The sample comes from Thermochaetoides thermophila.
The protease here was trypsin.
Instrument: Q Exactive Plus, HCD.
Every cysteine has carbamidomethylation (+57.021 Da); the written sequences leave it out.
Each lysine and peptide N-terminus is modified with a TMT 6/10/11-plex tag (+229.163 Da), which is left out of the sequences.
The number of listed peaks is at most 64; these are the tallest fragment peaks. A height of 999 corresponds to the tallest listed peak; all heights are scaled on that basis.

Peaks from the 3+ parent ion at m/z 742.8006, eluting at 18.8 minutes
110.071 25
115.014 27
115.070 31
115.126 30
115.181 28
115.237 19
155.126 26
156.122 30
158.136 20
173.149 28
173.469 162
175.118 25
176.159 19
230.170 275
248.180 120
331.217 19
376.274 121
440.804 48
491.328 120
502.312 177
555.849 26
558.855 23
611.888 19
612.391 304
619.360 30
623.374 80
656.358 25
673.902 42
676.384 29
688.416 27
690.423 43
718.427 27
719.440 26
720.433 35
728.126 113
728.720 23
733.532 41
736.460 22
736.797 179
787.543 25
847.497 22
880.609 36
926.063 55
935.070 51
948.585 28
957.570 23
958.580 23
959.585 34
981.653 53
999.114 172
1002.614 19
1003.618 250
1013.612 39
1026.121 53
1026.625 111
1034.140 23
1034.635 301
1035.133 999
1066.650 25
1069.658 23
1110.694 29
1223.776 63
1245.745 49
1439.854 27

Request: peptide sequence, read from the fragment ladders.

The precursor at m/z 742.8006 with charge 3+ has a neutral mass of 2225.380 Da.

Starting from water plus a proton (19.018), the y series reads from the C-terminus:
y1 376.274: +357.256 = K(+229.16)
y2 733.532: +357.258 = K(+229.16)
y3 880.609: +147.077 = F
y4 981.653: +101.044 = T
y5 1110.694: +129.041 = E
y6 1223.776: +113.082 = L/I
y8 1439.854: +216.078 = possibly D + T, or E + S
Intact peptide (MH+) less the final y ion: 786.53 = residues left unassigned

b series read N-terminus first; origin at a proton (1.007):
b1 331.217: +330.210 = T with the terminal +229.16
b3 787.543: +456.326 = possibly K(+229.16) + V
b5 1003.618: +216.075 = possibly D + T, or E + S
b7 1245.745: +242.127 = possibly E + L/I

Combined: T<456.326><216.075>LETFKK. These steps give only the mass of each gap. L = Leu or Ile.

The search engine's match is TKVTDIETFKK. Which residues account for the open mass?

K(tmt)V weighs 456.326, for the gap of 456.326.
TD weighs 216.075, for the gap of 216.075.
Its calculated mass is 2225.381 Da, and the precursor gives 2225.380.

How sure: 99%
Explained peaks: y6^2+ (612.391), tag ion (230.170), b5 (1003.618), parent-H2O^3+ (736.797), b5^2+ (502.312), y1 (376.274), y4^2+ (491.328), b7^2+ (623.374), y6 (1223.776), b10^2+ (926.063), y4 (981.653), b7 (1245.745), y3^2+ (440.804), b8^2+ (673.902), y2 (733.532), y3 (880.609), y8^2+ (720.433), y5 (1110.694), y10^2+ (948.585), y8 (1439.854), y5^2+ (555.849), b3 (787.543), b6^2+ (558.855), b1 (331.217)